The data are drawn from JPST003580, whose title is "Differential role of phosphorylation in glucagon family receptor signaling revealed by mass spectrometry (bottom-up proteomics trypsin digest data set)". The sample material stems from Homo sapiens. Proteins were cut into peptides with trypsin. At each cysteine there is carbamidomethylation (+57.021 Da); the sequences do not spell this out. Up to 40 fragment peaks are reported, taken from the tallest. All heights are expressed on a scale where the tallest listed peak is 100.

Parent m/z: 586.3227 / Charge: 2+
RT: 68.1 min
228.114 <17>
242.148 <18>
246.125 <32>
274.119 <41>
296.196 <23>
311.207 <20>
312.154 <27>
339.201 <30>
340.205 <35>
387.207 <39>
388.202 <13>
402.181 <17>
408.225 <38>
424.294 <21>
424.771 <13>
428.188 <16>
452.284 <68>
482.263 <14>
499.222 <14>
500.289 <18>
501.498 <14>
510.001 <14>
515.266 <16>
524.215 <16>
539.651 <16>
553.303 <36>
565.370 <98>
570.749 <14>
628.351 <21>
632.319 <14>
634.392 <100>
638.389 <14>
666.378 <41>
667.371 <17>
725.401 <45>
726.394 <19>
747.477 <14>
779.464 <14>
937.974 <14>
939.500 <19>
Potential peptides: {"DVPIGAIICIT": "85%"}
Mods: only the fixed ones
Molecular formula: C52H90N12O16S
Monoisotopic mass: 1170.6318 Da
Bonds covered: 6 of 10
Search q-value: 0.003
Source protein: Dihydrolipoyllysine-residue acetyltransferase component of pyruvate dehydrogenase complex, mitochondrial (DLAT, P10515)
Location: 156-166
Organism: Homo sapiens
Peak identities:
666.378	b_7
553.303	b_6
312.154	b_3
939.500	b_9
638.389	a_7
779.464	b_8
482.263	b_5